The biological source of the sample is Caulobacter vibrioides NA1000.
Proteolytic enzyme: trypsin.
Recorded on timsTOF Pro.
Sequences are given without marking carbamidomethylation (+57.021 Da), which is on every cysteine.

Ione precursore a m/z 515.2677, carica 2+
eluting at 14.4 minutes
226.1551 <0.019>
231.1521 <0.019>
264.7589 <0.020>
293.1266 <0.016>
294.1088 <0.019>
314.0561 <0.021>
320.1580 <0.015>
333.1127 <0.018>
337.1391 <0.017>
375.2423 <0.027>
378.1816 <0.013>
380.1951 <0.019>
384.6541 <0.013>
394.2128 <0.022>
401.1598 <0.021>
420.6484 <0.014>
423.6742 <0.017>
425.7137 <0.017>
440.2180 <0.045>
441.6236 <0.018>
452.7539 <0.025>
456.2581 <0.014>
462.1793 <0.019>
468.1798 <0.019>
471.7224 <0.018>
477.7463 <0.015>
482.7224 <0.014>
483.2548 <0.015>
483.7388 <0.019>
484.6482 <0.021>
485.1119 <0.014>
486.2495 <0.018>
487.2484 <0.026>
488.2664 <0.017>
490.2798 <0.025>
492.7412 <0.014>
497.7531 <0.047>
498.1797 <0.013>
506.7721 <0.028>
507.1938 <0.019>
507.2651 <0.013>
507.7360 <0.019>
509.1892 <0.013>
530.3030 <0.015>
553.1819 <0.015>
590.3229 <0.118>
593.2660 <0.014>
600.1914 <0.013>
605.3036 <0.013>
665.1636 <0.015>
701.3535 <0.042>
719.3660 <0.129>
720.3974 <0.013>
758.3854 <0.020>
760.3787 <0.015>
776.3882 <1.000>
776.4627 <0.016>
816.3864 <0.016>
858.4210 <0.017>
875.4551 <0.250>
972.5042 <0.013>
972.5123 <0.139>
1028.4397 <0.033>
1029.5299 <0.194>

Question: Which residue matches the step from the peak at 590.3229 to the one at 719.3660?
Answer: With a residue mass of 129.0426, glutamate (E) matches the gap of 129.0431.

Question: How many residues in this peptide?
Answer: 10 residues in total.

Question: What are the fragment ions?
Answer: y5 590.3229 | y6 +E 719.3660 | y7 +G 776.3882 | y8 +V 875.4551 | y9 +P 972.5123 | b5 440.2180 | y6-H2O 701.3535 | y7-H2O 758.3854 | y8-NH3 858.4210 | y9-H2O++ 477.7463 | a3 226.1551 | p 1029.5299

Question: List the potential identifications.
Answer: GPVGETNSLR [near certain, 99%]

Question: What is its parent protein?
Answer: Bifunctional protein PutA (putA, A0A0H3C5Q1), residues 665 to 674.

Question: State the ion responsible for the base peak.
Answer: That peak, m/z 776.3882, is y7: the last 7 residues (GETNSLR), charge 1+.

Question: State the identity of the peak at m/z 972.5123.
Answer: The peak at m/z 972.5123 is y9: the last 9 residues (PVGETNSLR), charge 1+.